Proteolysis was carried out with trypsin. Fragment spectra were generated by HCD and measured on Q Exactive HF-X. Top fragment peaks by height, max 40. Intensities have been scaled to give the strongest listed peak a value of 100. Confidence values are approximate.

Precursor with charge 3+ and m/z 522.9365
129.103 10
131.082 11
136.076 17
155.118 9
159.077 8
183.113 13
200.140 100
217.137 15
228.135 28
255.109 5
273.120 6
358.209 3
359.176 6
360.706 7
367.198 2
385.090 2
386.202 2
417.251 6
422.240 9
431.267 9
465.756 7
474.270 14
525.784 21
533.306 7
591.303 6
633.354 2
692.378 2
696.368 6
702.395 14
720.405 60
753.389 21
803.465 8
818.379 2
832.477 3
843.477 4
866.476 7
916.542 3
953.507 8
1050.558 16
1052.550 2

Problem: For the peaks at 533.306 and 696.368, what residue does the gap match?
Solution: Here the gap is 163.062, a match for tyrosine (Y) with its residue mass of 163.063.

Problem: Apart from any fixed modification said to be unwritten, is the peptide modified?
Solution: None to report.

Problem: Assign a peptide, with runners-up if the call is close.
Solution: {"GTNLMPSIGYGSNKK": "firm, 99%"}

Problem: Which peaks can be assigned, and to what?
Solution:
| m/z | ion |
|---|---|
| 129.103 | y1-H2O |
| 131.082 | a2 |
| 136.076 | immonium Y |
| 159.077 | b2 |
| 255.109 | b3-H2O |
| 273.120 | b3 |
| 358.209 | a4 |
| 359.176 | int NLM |
| 386.202 | b4 |
| 525.784 | y10^2 |
| 533.306 | y5 |
| 591.303 | y11^2 |
| 696.368 | y6 |
| 753.389 | y7 |
| 866.476 | y8 |
| 953.507 | y9 |
| 1050.558 | y10 |